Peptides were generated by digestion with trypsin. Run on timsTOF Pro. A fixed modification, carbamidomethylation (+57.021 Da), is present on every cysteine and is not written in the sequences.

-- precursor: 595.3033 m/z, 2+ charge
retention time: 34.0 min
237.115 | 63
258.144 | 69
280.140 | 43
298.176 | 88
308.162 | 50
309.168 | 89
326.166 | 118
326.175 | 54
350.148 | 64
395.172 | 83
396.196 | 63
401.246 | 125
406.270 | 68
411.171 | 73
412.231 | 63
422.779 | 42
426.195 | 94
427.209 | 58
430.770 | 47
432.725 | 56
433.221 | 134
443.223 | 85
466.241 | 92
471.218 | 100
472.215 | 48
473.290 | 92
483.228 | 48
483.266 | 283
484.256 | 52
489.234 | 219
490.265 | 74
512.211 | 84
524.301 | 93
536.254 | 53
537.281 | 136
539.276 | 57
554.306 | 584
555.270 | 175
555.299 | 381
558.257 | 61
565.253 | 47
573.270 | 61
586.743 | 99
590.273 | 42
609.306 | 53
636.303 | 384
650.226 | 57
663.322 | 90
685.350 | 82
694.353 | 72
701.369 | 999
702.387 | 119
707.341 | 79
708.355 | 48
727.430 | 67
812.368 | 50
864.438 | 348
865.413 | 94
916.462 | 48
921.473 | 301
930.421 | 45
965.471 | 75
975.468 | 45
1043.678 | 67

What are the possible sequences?
[Gln->pyro-Glu]-QLTYFAAHQK
Probability: 99%

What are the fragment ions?
y2-17 at 258.144, AAH internal at 280.140, a3 at 298.176, b3-18 at 308.162, b3 at 326.175, y3 at 412.231, FAAH internal at 427.209, y7^2 at 432.725, y4-17 at 466.241, b4-18 at 471.218, b4-17 at 472.215, TYFA internal at 483.228, y4 at 483.266, b4 at 489.234, y5-17 at 537.281, y5 at 554.306, b5 at 636.303, y6 at 701.369, b6 at 707.341, y7 at 864.438, y8 at 965.471

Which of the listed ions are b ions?
b3, b4, b5 and b6.

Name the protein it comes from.
Acyl-CoA dehydrogenase (CCNA_03184, A0A0H3CAZ0), residues 479 to 488.

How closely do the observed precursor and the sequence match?
m/z (calc) = 595.3037; error = -0.6 ppm.

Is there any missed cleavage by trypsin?
No site was missed.